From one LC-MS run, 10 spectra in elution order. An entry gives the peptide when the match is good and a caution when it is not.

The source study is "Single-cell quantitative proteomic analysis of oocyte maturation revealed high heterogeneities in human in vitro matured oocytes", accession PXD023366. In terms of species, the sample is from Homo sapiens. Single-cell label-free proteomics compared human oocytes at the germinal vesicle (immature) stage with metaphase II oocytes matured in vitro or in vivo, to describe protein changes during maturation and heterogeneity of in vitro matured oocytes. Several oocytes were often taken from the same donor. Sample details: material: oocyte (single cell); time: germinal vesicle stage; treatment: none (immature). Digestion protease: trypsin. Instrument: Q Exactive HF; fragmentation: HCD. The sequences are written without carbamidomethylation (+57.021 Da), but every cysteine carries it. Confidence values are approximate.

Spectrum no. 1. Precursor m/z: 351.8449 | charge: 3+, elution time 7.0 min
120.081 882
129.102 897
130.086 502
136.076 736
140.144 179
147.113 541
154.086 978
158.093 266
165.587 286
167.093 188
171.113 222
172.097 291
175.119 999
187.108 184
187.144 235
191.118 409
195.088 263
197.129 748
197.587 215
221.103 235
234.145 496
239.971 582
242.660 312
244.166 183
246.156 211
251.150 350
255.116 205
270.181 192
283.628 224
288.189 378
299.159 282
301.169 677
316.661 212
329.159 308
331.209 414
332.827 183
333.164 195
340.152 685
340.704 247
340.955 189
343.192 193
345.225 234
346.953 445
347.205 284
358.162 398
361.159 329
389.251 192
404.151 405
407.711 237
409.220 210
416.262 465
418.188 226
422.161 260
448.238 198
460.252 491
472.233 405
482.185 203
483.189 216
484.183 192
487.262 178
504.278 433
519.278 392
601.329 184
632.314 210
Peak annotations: 147.113 (y1 +K), 234.145 (y2 +S), 448.238 (y4 +DV), 519.278 (y5 +A), 422.161 (b3 +HM[Oxidation]H), 361.159 (b6(2+) +IAD), 129.102 (y1-18), 130.086 (y1-17), 221.103 (b2-64), 358.162 (b3-64), 404.151 (b3-18)
Likeliest peptide: HM[Oxidation]HIADVSK
Confidence in the match: 0.90

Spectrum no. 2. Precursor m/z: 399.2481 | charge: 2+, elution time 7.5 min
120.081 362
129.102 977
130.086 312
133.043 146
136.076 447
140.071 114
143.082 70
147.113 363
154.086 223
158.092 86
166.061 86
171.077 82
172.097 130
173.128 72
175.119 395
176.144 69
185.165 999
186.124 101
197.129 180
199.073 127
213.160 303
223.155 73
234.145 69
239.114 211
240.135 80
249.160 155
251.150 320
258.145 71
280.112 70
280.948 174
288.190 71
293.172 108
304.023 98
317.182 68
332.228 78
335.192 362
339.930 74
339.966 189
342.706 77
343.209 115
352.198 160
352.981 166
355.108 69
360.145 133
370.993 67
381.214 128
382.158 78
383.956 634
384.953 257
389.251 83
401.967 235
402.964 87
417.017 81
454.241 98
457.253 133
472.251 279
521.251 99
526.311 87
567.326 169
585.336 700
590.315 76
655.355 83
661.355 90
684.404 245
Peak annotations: 147.113 (y1 +K), 234.145 (y2 +S), 335.192 (y3 +T), 472.251 (y4 +H), 585.336 (y5 +L), 293.172 (y5(2+)), 684.404 (y6 +V), 342.706 (y6(2+)), 213.160 (b2 +LV), 129.102 (y1-18), 130.086 (y1-17), 317.182 (y3-18), 454.241 (y4-18), 567.326 (y5-18), 185.165 (a2), 352.198 (internal-LHT)
Likeliest peptide: LVLHTSK
Confidence in the match: 0.99

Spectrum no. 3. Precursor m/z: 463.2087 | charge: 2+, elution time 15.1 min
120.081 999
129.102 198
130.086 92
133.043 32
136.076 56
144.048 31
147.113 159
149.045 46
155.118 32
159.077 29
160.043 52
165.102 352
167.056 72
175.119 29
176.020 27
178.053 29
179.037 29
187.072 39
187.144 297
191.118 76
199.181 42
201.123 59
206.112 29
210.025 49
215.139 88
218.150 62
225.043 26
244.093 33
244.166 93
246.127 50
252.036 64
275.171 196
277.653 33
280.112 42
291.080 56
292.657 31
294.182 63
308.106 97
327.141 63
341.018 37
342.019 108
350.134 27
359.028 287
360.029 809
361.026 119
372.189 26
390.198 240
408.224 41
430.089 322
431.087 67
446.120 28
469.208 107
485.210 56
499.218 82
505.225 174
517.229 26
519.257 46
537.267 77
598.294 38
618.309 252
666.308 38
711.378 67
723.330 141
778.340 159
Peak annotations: 147.113 (y1 +K), 294.182 (y2 +F), 408.224 (y3 +N), 537.267 (y4 +E), 666.308 (y5 +E), 723.330 (y6 +G), 129.102 (y1-18), 130.086 (y1-17), 519.257 (y4-18), 120.081 (immonium F)
Likeliest peptide: MAGEENFK
Confidence in the match: 0.99

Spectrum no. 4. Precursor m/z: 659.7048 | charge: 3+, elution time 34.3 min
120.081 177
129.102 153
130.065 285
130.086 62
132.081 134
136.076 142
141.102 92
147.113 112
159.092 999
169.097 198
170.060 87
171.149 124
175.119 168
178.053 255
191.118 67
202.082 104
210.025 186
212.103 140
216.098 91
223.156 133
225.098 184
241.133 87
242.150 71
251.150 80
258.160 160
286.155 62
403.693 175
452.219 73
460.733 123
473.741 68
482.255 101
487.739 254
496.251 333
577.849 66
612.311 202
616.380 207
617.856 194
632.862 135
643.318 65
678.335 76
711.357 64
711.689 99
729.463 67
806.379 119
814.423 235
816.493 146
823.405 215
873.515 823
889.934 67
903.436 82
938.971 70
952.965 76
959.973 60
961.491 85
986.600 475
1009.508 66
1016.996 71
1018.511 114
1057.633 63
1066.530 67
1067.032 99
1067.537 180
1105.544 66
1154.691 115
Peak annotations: 175.119 (y1 +R), 616.380 (y5), 729.463 (y6 +I), 816.493 (y7 +S), 873.515 (y8 +G), 986.600 (y9 +I), 1057.633 (y10 +A), 1154.691 (y11 +P), 577.849 (y11(2+)), 612.311 (b5), 823.405 (b7 +PN), 460.733 (b8(2+) +P), 496.251 (b9(2+) +A), 806.379 (b7-17), 403.693 (b7-17(2+)), 903.436 (b8-17), 452.219 (b8-17(2+)), 487.739 (b9-17(2+)), 242.150 (internal-AIG)
Likeliest peptide: RPKDDPNPAIGSITQLVR
Confidence in the match: 0.99

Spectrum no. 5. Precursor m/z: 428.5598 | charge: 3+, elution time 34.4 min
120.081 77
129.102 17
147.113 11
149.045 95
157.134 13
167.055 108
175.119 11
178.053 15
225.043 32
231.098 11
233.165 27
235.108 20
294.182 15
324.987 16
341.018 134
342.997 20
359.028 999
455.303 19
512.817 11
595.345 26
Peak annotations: 147.113 (y1 +K), 129.102 (y1-18), 235.108 (a2), 120.081 (immonium F)
Likeliest peptide: DFTELPHSPLK
Confidence in the match: 0.60
Alternatives: something else, 0.40

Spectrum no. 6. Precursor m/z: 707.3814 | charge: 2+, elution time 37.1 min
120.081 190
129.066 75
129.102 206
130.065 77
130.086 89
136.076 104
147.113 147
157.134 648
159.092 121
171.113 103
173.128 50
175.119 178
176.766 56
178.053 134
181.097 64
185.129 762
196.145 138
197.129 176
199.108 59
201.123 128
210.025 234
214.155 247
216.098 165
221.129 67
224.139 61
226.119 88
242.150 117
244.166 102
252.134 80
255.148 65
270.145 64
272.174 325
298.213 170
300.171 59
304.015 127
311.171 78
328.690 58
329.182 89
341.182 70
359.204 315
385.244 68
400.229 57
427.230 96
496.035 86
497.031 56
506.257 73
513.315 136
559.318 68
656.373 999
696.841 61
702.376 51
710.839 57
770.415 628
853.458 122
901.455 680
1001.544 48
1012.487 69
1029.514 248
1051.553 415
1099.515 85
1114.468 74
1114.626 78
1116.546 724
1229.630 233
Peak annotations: 175.119 (y1 +R), 272.174 (y2 +P), 359.204 (y3 +S), 559.318 (y5 +SL), 656.373 (y6 +P), 328.690 (y6(2+)), 770.415 (y7 +N), 901.455 (y8 +M), 1029.514 (y9 +Q), 1116.546 (y10 +S), 1229.630 (y11 +L), 185.129 (b2 +AI), 298.213 (b3 +L), 385.244 (b4 +S), 255.148 (y2-17), 1012.487 (y9-17), 506.257 (y9-18(2+)), 1099.515 (y10-17), 157.134 (a2), 173.128 (internal-LS-28), 201.123 (internal-LS), 216.098 (internal-SQ), 311.171 (internal-LSQ-18), 329.182 (internal-LSQ)
Likeliest peptide: AILSQMNPSLSPR
Confidence in the match: 0.99

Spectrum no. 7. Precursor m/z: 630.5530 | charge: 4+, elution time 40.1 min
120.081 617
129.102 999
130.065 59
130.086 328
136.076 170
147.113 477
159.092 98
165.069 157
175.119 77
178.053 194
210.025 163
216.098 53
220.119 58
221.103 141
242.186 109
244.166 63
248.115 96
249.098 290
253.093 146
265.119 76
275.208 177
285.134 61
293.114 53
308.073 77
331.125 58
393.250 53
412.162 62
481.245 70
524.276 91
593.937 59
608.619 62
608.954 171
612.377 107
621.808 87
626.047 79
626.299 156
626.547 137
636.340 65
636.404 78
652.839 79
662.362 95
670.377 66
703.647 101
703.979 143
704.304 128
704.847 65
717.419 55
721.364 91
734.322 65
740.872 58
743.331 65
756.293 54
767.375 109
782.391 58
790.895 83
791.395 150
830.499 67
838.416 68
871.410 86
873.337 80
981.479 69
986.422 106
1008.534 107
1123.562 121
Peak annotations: 147.113 (y1 +K), 393.250 (y3 +FV), 636.340 (y5 +QD), 767.375 (y6 +M), 652.839 (y11(2+)), 721.364 (y12(2+) +H), 481.245 (y12(3+)), 838.416 (y14(2+) +SF), 981.479 (y18(2+)), 129.102 (y1-18), 130.086 (y1-17), 248.115 (b2-18), 249.098 (b2-17), 412.162 (b3-17), 756.293 (b7-17), 626.047 (prec-18(4+)), 626.299 (prec-17(4+)), 216.098 (internal-SGA), 120.081 (immonium F), 136.076 (immonium Y), 626.547 (prec-17(4+) 13C)
Likeliest peptide: QHYESGAASFHSLSLHMQDFVK
Confidence in the match: 0.90

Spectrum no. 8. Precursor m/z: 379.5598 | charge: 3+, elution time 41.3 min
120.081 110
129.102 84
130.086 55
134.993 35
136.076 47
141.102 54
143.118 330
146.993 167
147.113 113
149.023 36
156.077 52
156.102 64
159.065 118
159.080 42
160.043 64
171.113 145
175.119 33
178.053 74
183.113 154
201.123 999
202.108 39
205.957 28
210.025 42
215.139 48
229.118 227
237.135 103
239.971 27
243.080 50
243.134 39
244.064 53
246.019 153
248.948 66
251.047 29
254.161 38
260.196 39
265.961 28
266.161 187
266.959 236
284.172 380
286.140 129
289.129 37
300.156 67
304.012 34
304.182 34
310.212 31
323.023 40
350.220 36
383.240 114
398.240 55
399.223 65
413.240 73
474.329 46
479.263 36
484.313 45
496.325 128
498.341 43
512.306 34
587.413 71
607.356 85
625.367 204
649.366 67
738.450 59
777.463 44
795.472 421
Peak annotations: 147.113 (y1 +K), 284.172 (y2 +H), 383.240 (y3 +V), 496.325 (y4 +L), 625.367 (y5 +E), 738.450 (y6 +L), 795.472 (y7 +G), 398.240 (y7(2+)), 229.118 (b2 +LD), 399.223 (b4 +IG), 512.306 (b5 +L), 129.102 (y1-18), 130.086 (y1-17), 266.161 (y2-18), 607.356 (y5-18), 304.182 (y5-18(2+)), 777.463 (y7-18), 201.123 (a2), 484.313 (a5), 143.118 (internal-IG-28), 171.113 (internal-IG), 215.139 (internal-LE-28), 237.135 (internal-VH), 243.134 (internal-LE), 286.140 (internal-DIG), 300.156 (internal-GLE), 350.220 (internal-LVH), 413.240 (internal-IGLE), 479.263 (internal-ELVH)
Likeliest peptide: LDIGLELVHK
Confidence in the match: 0.99

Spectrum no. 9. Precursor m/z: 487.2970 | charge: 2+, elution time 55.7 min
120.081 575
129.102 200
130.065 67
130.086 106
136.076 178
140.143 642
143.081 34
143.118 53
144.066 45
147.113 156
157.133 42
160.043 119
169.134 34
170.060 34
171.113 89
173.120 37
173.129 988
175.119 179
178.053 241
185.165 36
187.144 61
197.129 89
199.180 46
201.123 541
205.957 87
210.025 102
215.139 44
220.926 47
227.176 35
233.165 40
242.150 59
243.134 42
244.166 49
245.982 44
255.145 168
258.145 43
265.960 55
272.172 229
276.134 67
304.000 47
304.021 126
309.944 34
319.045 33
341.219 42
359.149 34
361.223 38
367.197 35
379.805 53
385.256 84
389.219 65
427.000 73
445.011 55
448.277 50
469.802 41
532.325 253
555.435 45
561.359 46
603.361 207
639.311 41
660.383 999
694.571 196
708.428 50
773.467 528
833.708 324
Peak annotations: 175.119 (y1 +R), 272.172 (y2 +P), 385.256 (y3 +I), 532.325 (y4 +F), 603.361 (y5 +A), 660.383 (y6 +G), 773.467 (y7 +L), 201.123 (b2 +SL), 255.145 (y2-17), 173.129 (a2), 143.118 (internal-LG-28), 171.113 (internal-LG), 199.180 (internal-LL-28), 227.176 (internal-LL), 242.150 (internal-LGA), 276.134 (internal-GAF), 389.219 (internal-LGAF), 120.081 (immonium F)
Likeliest peptide: SLLGAFIPR
Confidence in the match: 0.99

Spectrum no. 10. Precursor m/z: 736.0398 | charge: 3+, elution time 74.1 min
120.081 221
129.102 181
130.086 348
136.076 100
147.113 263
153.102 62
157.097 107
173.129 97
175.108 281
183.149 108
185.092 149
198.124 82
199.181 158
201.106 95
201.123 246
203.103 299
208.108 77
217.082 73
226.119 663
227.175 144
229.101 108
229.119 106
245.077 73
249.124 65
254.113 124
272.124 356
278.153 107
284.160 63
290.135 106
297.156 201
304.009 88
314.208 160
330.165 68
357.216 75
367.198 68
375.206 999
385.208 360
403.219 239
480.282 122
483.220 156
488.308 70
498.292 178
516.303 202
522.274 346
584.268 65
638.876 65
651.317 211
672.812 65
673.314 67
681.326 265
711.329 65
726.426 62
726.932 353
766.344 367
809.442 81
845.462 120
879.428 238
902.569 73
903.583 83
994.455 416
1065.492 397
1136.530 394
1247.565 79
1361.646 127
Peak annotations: 147.113 (y1 +K), 278.153 (y2 +M), 375.206 (y3 +P), 522.274 (y4 +F), 651.317 (y5 +E), 766.344 (y6 +D), 879.428 (y7 +L), 994.455 (y8 +D), 1065.492 (y9 +A), 1136.530 (y10 +A), 1361.646 (y12 +PQ), 681.326 (y12(2+)), 203.103 (b2 +TT), 290.135 (b3 +S), 403.219 (b4 +L), 516.303 (b5 +I), 845.462 (b8 +LDT), 129.102 (y1-18), 130.086 (y1-17), 1247.565 (y11-17), 672.812 (y12-17(2+)), 185.092 (b2-18), 272.124 (b3-18), 385.208 (b4-18), 498.292 (b5-18), 175.108 (a2), 488.308 (a5), 173.129 (internal-SL-28), 198.124 (internal-PQ-28), 199.181 (internal-LI-28), 201.106 (internal-PM-28), 201.123 (internal-SL), 217.082 (internal-DT), 226.119 (internal-PQ), 227.175 (internal-LI), 229.101 (internal-PM), 229.119 (internal-LD), 245.077 (internal-DE), 297.156 (internal-PQA), 314.208 (internal-SLI), 330.165 (internal-LDT), 483.220 (internal-PQAAD), 120.081 (immonium F), 673.314 (y12-17(2+) 13C)
Likeliest peptide: TTSLILDTPQAADLDEFPMK
Confidence in the match: 0.99